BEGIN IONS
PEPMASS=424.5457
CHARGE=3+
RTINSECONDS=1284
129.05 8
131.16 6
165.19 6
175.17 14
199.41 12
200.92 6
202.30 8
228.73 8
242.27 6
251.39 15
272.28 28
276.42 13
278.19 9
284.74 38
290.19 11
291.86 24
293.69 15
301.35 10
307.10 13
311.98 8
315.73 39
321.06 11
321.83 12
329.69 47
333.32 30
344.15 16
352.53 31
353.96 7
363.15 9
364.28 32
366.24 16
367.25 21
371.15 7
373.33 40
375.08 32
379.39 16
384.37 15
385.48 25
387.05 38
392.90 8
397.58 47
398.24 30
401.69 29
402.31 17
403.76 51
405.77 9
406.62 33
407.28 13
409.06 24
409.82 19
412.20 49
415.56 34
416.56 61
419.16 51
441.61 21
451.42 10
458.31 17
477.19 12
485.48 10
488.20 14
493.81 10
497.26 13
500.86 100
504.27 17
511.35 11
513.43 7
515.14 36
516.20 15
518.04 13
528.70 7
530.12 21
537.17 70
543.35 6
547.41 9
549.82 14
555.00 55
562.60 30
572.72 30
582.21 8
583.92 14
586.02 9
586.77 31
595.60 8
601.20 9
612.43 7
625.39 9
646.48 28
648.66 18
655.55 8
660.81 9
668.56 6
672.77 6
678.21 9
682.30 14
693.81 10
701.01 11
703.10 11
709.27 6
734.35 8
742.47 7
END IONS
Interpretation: ELQANGSAPAADK [0.70]; alternatively ENGTLGLGEEPR [0.10]
Marked peaks, taking the likeliest candidate: b6^2+ at 307.10, y3 at 333.32, b3 at 371.15, y9^2+ at 415.56, y10^2+ at 451.42, y11^2+ at 515.14

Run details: The biological source of the sample is Homo sapiens. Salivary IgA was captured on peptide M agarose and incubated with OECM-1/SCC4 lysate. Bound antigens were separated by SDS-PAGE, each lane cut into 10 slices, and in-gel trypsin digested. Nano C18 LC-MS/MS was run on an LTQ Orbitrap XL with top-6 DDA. Recorded for this sample: run type: fraction series; strain: OECM-1 and SCC4 cell lysate (mixed); material: antigens immunoprecipitated with salivary IgA; treatment: pull-down with pooled salivary IgA (peptide M beads); extract: SDS-PAGE in-gel tryptic digest; fraction: gel slice 10. Digestion protease: trypsin. Fragmentation: CID; instrument: LTQ Orbitrap XL. The fragment scans are low resolution (about ±0.5 m/z).